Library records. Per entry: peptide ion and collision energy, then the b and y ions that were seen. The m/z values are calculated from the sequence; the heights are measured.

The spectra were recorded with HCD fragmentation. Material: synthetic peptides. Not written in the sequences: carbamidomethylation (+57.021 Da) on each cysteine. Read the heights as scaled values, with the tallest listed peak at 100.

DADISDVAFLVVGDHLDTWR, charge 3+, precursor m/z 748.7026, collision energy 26
MZ = 175.119; y = 2; id = y1,
MZ = 187.071; y = 21; id = b2,
MZ = 302.098; y = 70; id = b3,
MZ = 415.182; y = 11; id = b4,
MZ = 462.246; y = 5; id = y3,
MZ = 500.236; y = 2; id = y8^2,
MZ = 502.214; y = 6; id = b5,
MZ = 549.770; y = 3; id = y9^2,
MZ = 577.273; y = 2; id = y4,
MZ = 599.304; y = 4; id = y10^2,
MZ = 617.241; y = 3; id = b6,
MZ = 655.846; y = 6; id = y11^2,
MZ = 690.357; y = 2; id = y5,
MZ = 716.310; y = 2; id = b7,
MZ = 729.380; y = 13; id = y12^2,
MZ = 764.899; y = 26; id = y13^2,
MZ = 787.347; y = 1; id = b8,
MZ = 814.433; y = 12; id = y14^2,
MZ = 827.416; y = 4; id = y6,
MZ = 871.947; y = 22; id = y15^2,
MZ = 915.463; y = 100; id = y16^2,
MZ = 942.443; y = 3; id = y7,
MZ = 972.005; y = 17; id = y17^2,
MZ = 999.464; y = 15; id = y8,
MZ = 1029.518; y = 20; id = y18^2,
MZ = 1098.533; y = 12; id = y9,
MZ = 1197.601; y = 8; id = y10,
MZ = 1310.685; y = 4; id = y11,
MZ = 1457.754; y = 1; id = y12

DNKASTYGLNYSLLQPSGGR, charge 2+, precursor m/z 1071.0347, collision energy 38
MZ = 175.119; y = 21; id = y1,
MZ = 230.077; y = 14; id = b2,
MZ = 289.162; y = 6; id = y3,
MZ = 358.172; y = 11; id = b3,
MZ = 376.194; y = 5; id = y4,
MZ = 429.209; y = 35; id = b4,
MZ = 473.247; y = 100; id = y5,
MZ = 516.241; y = 5; id = b5,
MZ = 601.305; y = 24; id = y6,
MZ = 714.389; y = 17; id = y7,
MZ = 813.418; y = 4; id = y15^2,
MZ = 827.473; y = 10; id = y8,
MZ = 914.505; y = 27; id = y9,
MZ = 1077.569; y = 22; id = y10,
MZ = 1191.612; y = 31; id = y11,
MZ = 1304.696; y = 18; id = y12,
MZ = 1361.717; y = 55; id = y13,
MZ = 1524.781; y = 19; id = y14,
MZ = 1625.828; y = 6; id = y15,
MZ = 1712.860; y = 12; id = y16

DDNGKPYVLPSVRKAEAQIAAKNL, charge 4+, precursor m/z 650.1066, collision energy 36
MZ = 132.102; y = 30; id = y1,
MZ = 231.061; y = 51; id = b2,
MZ = 246.145; y = 54; id = y2,
MZ = 258.661; y = 3; id = y5^2,
MZ = 315.203; y = 5; id = y6^2,
MZ = 345.104; y = 20; id = b3,
MZ = 374.240; y = 75; id = y3,
MZ = 395.672; y = 7; id = b7^2,
MZ = 402.126; y = 46; id = b4,
MZ = 445.206; y = 7; id = b8^2,
MZ = 445.277; y = 63; id = y4,
MZ = 500.295; y = 8; id = y14^3,
MZ = 516.314; y = 79; id = y5,
MZ = 530.221; y = 18; id = b5,
MZ = 532.646; y = 28; id = y15^3,
MZ = 570.340; y = 5; id = y16^3,
MZ = 627.273; y = 8; id = b6,
MZ = 629.398; y = 29; id = y6,
MZ = 690.069; y = 14; id = y19^3,
MZ = 749.939; y = 7; id = y14^2,
MZ = 790.337; y = 67; id = b7,
MZ = 798.465; y = 94; id = y15^2,
MZ = 828.494; y = 5; id = y8,
MZ = 855.007; y = 13; id = y16^2,
MZ = 885.463; y = 5; id = b16^2,
MZ = 889.405; y = 100; id = b8,
MZ = 904.541; y = 10; id = y17^2,
MZ = 920.981; y = 5; id = b17^2,
MZ = 985.010; y = 10; id = b18^2,
MZ = 1002.489; y = 15; id = b9,
MZ = 1034.599; y = 7; id = y19^2

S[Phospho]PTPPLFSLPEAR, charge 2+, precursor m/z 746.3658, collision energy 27
MZ = 246.156; y = 4; id = y2,
MZ = 265.058; y = 6; id = b2,
MZ = 366.106; y = 5; id = b3,
MZ = 472.251; y = 5; id = y4,
MZ = 515.290; y = 2; id = y9^2,
MZ = 563.816; y = 100; id = y10^2,
MZ = 585.336; y = 2; id = y5,
MZ = 614.340; y = 3; id = y11^2,
MZ = 672.367; y = 5; id = y6,
MZ = 819.436; y = 6; id = y7,
MZ = 932.520; y = 1; id = y8,
MZ = 1029.573; y = 9; id = y9,
MZ = 1126.625; y = 16; id = y10

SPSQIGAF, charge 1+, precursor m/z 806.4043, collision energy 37
MZ = 166.086; y = 16; id = y1,
MZ = 185.092; y = 100; id = b2,
MZ = 237.123; y = 10; id = y2,
MZ = 272.124; y = 38; id = b3,
MZ = 294.145; y = 9; id = y3,
MZ = 400.183; y = 96; id = b4,
MZ = 407.229; y = 2; id = y4,
MZ = 513.267; y = 7; id = b5,
MZ = 570.288; y = 2; id = b6

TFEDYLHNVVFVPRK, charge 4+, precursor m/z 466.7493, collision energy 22
MZ = 200.637; y = 5; id = y3^2,
MZ = 249.123; y = 31; id = b2,
MZ = 250.171; y = 3; id = y4^2,
MZ = 323.705; y = 6; id = y5^2,
MZ = 365.886; y = 2; id = y9^3,
MZ = 373.240; y = 3; id = y6^2,
MZ = 378.166; y = 2; id = b3,
MZ = 400.267; y = 50; id = y3,
MZ = 457.935; y = 6; id = y11^3,
MZ = 479.795; y = 5; id = y8^2,
MZ = 496.277; y = 14; id = y12^3,
MZ = 499.335; y = 9; id = y4,
MZ = 510.725; y = 4; id = b8^2,
MZ = 539.291; y = 100; id = y13^3,
MZ = 548.325; y = 12; id = y9^2,
MZ = 560.259; y = 12; id = b9^2,
MZ = 588.314; y = 49; id = y14^3,
MZ = 604.867; y = 6; id = y10^2,
MZ = 609.793; y = 9; id = b10^2,
MZ = 646.404; y = 42; id = y5,
MZ = 683.327; y = 3; id = b11^2,
MZ = 686.398; y = 8; id = y11^2,
MZ = 743.912; y = 13; id = y12^2,
MZ = 745.472; y = 5; id = y6,
MZ = 808.433; y = 2; id = y13^2,
MZ = 1119.510; y = 3; id = b9,
MZ = 1218.579; y = 6; id = b10

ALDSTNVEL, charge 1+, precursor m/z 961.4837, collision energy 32
MZ = 132.102; y = 2; id = y1,
MZ = 185.128; y = 59; id = b2,
MZ = 261.145; y = 14; id = y2,
MZ = 300.155; y = 100; id = b3,
MZ = 360.213; y = 6; id = y3,
MZ = 387.187; y = 34; id = b4,
MZ = 488.235; y = 17; id = b5,
MZ = 602.278; y = 39; id = b6,
MZ = 701.346; y = 63; id = b7,
MZ = 830.389; y = 5; id = b8

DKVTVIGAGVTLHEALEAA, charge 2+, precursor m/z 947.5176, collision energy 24
MZ = 244.129; y = 10; id = b2,
MZ = 343.198; y = 11; id = b3,
MZ = 444.245; y = 6; id = b4,
MZ = 543.314; y = 23; id = b5,
MZ = 603.298; y = 4; id = y6,
MZ = 656.398; y = 28; id = b6,
MZ = 710.893; y = 3; id = b14^2,
MZ = 713.419; y = 9; id = b7,
MZ = 740.357; y = 12; id = y7,
MZ = 746.412; y = 23; id = b15^2,
MZ = 784.456; y = 15; id = b8,
MZ = 802.954; y = 40; id = b16^2,
MZ = 841.478; y = 4; id = b9,
MZ = 867.475; y = 94; id = b17^2,
MZ = 890.004; y = 15; id = y18^2,
MZ = 902.994; y = 100; id = b18^2,
MZ = 940.546; y = 8; id = b10,
MZ = 954.489; y = 10; id = y9,
MZ = 1110.579; y = 16; id = y11,
MZ = 1181.616; y = 8; id = y12,
MZ = 1238.638; y = 29; id = y13,
MZ = 1351.722; y = 13; id = y14